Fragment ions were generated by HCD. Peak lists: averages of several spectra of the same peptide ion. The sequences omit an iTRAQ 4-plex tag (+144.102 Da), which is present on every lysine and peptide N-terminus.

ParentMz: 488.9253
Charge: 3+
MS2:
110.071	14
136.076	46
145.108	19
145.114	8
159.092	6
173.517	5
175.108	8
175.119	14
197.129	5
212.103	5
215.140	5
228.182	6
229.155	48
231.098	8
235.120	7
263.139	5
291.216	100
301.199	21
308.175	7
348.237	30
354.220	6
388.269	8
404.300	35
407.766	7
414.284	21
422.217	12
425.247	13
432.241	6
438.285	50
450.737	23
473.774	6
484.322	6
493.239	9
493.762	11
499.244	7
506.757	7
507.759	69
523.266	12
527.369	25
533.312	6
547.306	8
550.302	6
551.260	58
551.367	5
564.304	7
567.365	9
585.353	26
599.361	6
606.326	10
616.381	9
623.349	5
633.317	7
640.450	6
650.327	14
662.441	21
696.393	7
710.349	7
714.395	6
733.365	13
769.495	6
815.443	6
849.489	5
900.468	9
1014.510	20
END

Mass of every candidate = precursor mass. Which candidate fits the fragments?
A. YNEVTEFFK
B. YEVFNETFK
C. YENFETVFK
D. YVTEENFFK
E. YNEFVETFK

A: YNEVTEFFK. Number of matched b and y ions: 9 for A, 3 for B, 4 for C, 4 for D and 5 for E.

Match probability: 0.99
Ions assigned: {"Y immonium": 136.08, "tag ion": 145.11, "y1": 291.22, "b1": 308.18, "b2": 422.22, "y2": 438.29, "a3": 523.27, "b3": 551.26, "y3": 585.35, "b4": 650.33, "y4-18": 696.39, "y4": 714.40, "b5-18": 733.37, "y5": 815.44}